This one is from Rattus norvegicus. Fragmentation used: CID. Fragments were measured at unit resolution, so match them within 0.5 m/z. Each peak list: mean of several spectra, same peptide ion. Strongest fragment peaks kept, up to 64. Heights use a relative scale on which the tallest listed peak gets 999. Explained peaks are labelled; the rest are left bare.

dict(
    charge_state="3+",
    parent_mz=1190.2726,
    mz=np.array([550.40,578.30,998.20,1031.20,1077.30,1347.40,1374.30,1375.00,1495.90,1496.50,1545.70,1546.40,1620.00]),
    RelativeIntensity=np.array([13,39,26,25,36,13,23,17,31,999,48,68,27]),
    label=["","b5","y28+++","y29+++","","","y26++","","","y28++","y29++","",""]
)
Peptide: FALFVPFPTSLEAEIAC[Carbamidomethyl]GSLAPDVEPHQGLVEK, weak, 60%; else none of these, weak, 40%